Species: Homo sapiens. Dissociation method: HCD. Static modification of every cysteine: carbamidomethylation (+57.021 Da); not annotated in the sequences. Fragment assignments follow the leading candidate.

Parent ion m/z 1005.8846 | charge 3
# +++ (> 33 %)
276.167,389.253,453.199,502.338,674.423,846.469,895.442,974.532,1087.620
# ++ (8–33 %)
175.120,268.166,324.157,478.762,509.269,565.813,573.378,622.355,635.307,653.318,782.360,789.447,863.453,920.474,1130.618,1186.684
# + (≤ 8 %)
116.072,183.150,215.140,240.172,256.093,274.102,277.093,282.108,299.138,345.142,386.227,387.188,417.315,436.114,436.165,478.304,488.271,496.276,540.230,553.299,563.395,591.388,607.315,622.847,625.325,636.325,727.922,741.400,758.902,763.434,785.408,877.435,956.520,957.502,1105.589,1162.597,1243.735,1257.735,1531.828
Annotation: 175.120 = y1 +R; 276.167 = y2 +T; 389.253 = y3 +I; 502.338 = y4 +L; 573.378 = y5 +A; 674.423 = y6 +T; 789.447 = y7 +D; 846.469 = y8 +G; 974.532 = y9 +Q; 1087.620 = y10 +I; 1186.684 = y11 +V; 1257.735 = y12 +A; 782.360 = b7; 895.442 = b8 +L; 1105.589 = b10 +PL; 1162.597 = b11 +G; 386.227 = y7-H2O^2; 956.520 = y9-H2O; 957.502 = y9-NH3; 478.762 = y9-H2O^2; 877.435 = b8-H2O; 215.140 = a2; 268.166 = internal PLG; 324.157 = internal PPE; 345.142 = internal GDTA; 387.188 = internal LGDT; 453.199 = internal PPEE; 478.304 = internal PLGPL; 496.276 = internal PLLGD; 540.230 = internal PPEES; 591.388 = internal PLGPLL; 653.318 = internal PPEESL
Interpretation: ELPPEESLPLGPLLGDTAVIQGDTALITR, 90%; else ELPPESELPLGPLLGDTAVIQGDTALITR, 5%
Mods: none; Mass error: +4.8 ppm; Explained intensity: 75%; Protein match: Putative hydrolase DDAH2 (DDAH2, O95865); Residues: 62-90